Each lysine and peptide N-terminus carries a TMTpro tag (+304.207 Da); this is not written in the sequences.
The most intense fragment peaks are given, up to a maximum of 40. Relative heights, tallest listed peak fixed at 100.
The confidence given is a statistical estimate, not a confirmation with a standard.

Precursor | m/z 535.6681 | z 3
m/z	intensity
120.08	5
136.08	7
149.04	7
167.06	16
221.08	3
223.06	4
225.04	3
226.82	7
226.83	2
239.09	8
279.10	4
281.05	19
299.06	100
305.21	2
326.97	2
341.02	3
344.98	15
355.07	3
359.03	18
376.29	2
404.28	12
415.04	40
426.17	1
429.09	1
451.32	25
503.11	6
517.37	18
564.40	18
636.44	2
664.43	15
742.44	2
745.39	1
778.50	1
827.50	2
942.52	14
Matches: {"VLFYDVLK": 0.99}
Modifications: only the fixed ones
Calculated mass: 1603.9835 Da
Mass error: -0.6 ppm
Explained intensity: 32%
Bond coverage: 7 of 7
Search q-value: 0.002
Protein: D-3-phosphoglycerate dehydrogenase (serA, Q6MJ91)
Protein positions: 169-176
Species: Bdellovibrio bacteriovorus
Assigned peaks: 120.08 = Imm-F, 136.08 = Imm-Y, 305.21 = intact tag, 376.29 = a1, 404.28 = b1, 426.17 = FYD internal, 451.32 = y1, 517.37 = b2, 564.40 = y2, 636.44 = a3, 664.43 = b3, 778.50 = y4, 827.50 = b4, 942.52 = b5

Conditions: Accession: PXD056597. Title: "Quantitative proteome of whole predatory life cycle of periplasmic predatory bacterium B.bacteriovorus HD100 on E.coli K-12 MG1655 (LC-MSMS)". Species: Bdellovibrio bacteriovorus HD100. The sample: strain: HD100 and K-12 MG1655; material: cell pellet; genotype: wild type; medium: Ca/HEPES buffer. The sample was digested using trypsin. Measured on Orbitrap Fusion Lumos.